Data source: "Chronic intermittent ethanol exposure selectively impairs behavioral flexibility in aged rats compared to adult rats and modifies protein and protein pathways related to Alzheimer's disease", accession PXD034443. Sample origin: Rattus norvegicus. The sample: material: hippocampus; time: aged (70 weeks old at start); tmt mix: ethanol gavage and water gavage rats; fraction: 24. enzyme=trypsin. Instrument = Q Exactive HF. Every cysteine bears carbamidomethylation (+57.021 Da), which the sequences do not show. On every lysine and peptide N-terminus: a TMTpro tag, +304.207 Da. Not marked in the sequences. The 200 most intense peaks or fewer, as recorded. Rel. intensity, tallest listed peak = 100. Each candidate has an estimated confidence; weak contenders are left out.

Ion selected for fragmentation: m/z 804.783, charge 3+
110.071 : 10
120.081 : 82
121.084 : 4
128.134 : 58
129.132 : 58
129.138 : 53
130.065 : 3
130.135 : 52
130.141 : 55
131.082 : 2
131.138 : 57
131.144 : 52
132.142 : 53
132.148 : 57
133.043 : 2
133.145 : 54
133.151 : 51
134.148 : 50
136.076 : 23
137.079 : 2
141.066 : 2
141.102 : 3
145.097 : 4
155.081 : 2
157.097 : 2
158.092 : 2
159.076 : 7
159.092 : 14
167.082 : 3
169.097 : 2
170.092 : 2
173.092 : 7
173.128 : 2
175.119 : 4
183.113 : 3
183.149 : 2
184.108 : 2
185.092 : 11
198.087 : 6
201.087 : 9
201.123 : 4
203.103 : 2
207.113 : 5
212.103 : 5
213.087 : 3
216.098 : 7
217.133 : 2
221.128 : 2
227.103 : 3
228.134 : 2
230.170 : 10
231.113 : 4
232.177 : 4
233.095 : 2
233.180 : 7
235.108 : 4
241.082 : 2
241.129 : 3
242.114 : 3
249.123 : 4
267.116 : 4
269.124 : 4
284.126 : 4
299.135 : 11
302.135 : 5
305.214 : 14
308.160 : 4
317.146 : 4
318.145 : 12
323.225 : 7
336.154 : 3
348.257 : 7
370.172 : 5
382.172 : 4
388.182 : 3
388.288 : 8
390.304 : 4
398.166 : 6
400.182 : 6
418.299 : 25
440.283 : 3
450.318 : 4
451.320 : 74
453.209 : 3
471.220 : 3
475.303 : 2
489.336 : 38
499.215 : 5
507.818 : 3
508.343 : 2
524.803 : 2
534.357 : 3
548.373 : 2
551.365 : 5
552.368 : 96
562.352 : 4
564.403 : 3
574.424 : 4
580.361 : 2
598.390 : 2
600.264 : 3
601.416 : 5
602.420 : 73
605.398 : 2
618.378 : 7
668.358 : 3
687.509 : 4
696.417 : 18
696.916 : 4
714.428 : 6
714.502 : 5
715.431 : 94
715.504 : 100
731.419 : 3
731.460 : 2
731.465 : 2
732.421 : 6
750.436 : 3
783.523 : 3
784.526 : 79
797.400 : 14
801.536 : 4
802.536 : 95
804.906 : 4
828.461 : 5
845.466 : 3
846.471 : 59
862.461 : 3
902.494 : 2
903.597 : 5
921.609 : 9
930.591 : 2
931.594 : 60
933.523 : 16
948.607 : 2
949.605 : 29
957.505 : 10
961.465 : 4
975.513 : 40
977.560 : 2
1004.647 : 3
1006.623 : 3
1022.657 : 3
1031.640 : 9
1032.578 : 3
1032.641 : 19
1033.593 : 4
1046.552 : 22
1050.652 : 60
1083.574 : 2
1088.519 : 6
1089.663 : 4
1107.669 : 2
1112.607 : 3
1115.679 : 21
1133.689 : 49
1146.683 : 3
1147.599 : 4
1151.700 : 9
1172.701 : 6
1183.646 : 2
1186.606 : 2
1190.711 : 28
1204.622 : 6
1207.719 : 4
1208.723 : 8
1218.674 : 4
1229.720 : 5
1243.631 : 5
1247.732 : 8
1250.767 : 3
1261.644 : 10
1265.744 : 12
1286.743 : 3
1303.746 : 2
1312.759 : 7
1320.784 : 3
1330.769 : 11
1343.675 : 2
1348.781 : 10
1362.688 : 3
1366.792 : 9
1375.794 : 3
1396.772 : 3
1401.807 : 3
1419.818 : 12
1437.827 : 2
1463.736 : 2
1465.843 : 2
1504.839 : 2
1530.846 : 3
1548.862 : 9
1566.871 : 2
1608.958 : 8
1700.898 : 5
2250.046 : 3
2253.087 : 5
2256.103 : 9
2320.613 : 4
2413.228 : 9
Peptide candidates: {"LALLSFTTGGTAEMYTK": 0.99}
Mods: only the fixed ones; Intensity explained: 81%; Bonds covered: 16 of 16; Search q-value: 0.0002; Precursor neutral mass: 2411.327 Da; Order taken from the database: none
Fragment ions:
imm F: 120.081
imm F isotope: 121.084
tag reporter: 128.134
tag reporter: 129.132
tag reporter: 129.138
tag reporter: 130.135
tag reporter: 130.141
internal TG-CO: 131.082
tag reporter: 131.138
tag reporter: 131.144
tag reporter: 132.142
tag reporter: 132.148
tag reporter: 133.145
tag reporter: 133.151
tag reporter: 134.148
imm Y: 136.076
imm Y isotope: 137.079
internal TG-H2O: 141.066
internal TA-CO: 145.097
internal TA-H2O: 155.081
internal TG: 159.076
internal TA: 173.092
internal LS-CO: 173.128
internal LS-H2O: 183.113
internal TT-H2O: 185.092
internal TGG-H2O: 198.087
internal AE: 201.087
internal LS: 201.123
internal TT: 203.103
internal SF-CO: 207.113
internal TGG: 216.098
internal FT-CO: 221.128
internal FT-H2O: 231.113
internal SF: 235.108
internal FT: 249.123
internal TAE-H2O: 284.126
internal TAE: 302.135
cleaved tag: 305.214
internal TTGG: 317.146
internal SFT-H2O: 318.145
internal SFT: 336.154
a1: 390.304
b1: 418.299
y1: 451.320
b2: 489.336
y2-H2O: 534.357
y2: 552.368
a3: 574.424
b3: 602.420
a4: 687.509
y3: 715.431
b4: 715.504
b5-H2O: 784.526
y12-NH3(2+): 797.400
b5: 802.536
y4-H2O: 828.461
y4: 846.471
a6: 921.609
b6-H2O: 931.594
b6: 949.605
y5-H2O: 957.505
y5: 975.513
a7: 1022.657
b7-H2O: 1032.641
y6: 1046.552
b7: 1050.652
b8-H2O: 1133.689
y7: 1147.599
b8: 1151.700
y8-H2O: 1186.606
b9-H2O: 1190.711
y8: 1204.622
b9: 1208.723
y9-H2O: 1243.631
b10-H2O: 1247.732
y9: 1261.644
b10: 1265.744
b11-H2O: 1348.781
y10: 1362.688
b11: 1366.792
b12-H2O: 1419.818
b12: 1437.827
y11: 1463.736
b13-H2O: 1548.862
b13: 1566.871